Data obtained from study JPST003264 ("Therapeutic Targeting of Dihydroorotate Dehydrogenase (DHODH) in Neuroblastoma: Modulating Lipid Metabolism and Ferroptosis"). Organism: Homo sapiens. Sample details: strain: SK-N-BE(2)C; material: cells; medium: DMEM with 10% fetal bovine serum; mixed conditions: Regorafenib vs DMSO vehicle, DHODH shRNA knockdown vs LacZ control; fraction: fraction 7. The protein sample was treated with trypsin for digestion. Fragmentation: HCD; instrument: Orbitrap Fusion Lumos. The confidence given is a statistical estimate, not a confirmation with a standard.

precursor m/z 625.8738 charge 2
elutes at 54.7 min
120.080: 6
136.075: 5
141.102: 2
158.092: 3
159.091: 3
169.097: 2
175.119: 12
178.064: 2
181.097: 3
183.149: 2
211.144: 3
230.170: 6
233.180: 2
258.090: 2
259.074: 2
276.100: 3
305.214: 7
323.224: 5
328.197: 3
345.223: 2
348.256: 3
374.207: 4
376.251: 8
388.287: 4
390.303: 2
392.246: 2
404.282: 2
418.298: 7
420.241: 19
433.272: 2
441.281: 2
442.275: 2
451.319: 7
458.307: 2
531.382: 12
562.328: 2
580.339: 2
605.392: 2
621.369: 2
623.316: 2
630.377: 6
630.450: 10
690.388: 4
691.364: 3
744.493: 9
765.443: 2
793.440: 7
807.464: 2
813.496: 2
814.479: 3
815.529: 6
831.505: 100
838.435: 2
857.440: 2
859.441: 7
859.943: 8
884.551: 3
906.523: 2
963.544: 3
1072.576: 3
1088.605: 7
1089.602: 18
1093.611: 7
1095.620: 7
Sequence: [TMTpro]-DPLYIGLR
Assignment confidence: 0.99
Competing matches: none in contention
Calculated monoisotopic mass: 1249.7355 Da | Error: -2.0 ppm | Bonds covered: 6 of 7 | Source protein: NADP-dependent malic enzyme (ME1, P48163) | Protein's organism: Homo sapiens | Order not shown by the fragments: P2-L3
Interpreted peaks: 175.119 (y1 +R), 345.223 (y3 +GL), 458.307 (y4 +I), 621.369 (y5 +Y), 831.505 (y7 +PL), 420.241 (b1 +[TMTpro]-D), 630.377 (b3 +PL), 793.440 (b4 +Y), 906.523 (b5 +I), 963.544 (b6 +G), 158.092 (y1-NH3), 328.197 (y3-NH3), 441.281 (y4-NH3), 814.479 (y7-NH3), 392.246 (a1), 765.443 (a4), 183.149 (internal-PL-CO), 211.144 (internal-PL), 374.207 (internal-PLY), 136.075 (immonium Y), 305.214 (whole tag)